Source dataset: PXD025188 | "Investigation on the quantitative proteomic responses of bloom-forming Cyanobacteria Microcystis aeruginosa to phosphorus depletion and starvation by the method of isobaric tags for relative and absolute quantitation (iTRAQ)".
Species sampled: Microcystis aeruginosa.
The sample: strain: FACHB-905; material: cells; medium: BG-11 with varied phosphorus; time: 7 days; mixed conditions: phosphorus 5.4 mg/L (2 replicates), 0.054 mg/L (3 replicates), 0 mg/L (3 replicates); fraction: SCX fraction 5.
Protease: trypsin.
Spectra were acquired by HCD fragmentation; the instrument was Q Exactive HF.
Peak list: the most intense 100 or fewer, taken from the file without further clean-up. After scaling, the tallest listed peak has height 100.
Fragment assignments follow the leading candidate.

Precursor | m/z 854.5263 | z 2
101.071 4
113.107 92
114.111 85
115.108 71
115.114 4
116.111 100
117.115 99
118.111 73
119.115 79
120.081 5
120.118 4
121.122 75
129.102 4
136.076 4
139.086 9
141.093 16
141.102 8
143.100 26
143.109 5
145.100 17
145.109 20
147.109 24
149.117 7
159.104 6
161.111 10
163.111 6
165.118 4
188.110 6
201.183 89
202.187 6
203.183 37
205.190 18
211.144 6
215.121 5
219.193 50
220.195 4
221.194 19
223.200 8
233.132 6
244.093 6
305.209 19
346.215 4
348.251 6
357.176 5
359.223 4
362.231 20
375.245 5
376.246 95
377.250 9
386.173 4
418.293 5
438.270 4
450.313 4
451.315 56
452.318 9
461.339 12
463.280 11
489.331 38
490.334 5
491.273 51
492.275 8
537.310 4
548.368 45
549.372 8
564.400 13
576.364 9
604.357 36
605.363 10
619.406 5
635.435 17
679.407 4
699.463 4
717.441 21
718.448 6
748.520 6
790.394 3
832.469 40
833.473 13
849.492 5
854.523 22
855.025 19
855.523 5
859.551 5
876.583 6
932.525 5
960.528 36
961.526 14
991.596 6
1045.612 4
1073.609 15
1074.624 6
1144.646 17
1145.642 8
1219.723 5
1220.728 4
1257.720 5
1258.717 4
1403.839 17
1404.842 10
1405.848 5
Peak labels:
y1: 451.315
y2: 564.400
y3: 635.435
y4: 748.520
y5: 876.583
y6: 991.596
b1: 362.231
b2: 491.273
b3: 604.357
b4: 717.441
b5: 832.469
b6: 960.528
b7: 1073.609
b8: 1144.646
b9: 1257.720
y5-NH3: 859.551
a2: 463.280
a3: 576.364
a6: 932.525
a7: 1045.612
p^2+: 854.523
internal IDQ: 357.176
Imm-Q: 101.071
whole tag: 305.209
tag reporter: 113.107
tag reporter: 114.111
tag reporter: 115.108
tag reporter: 115.114
tag reporter: 116.111
tag reporter: 117.115
tag reporter: 118.111
tag reporter: 119.115
tag reporter: 120.118
tag reporter: 121.122
y1 iso1: 452.318
b2 iso1: 492.275
b3 iso1: 605.363
b4 iso1: 718.448
b5 iso1: 833.473
p^2+ iso1: 855.025
p^2+ iso2: 855.523
b6 iso1: 961.526
b8 iso1: 1145.642
b9 iso1: 1258.717
Possible peptides:
1) (+304.21)-GELIDQIALK(+304.21)	very high
Chemical formula: C63[13C]14H134N18[15N]2O22; Monoisotopic mass: 1707.0392 Da; Precursor error: -0.7 ppm; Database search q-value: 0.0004; Source protein: DNA binding protein HU (MAE_41130, B0JR66); Residues whose order the peaks leave open: none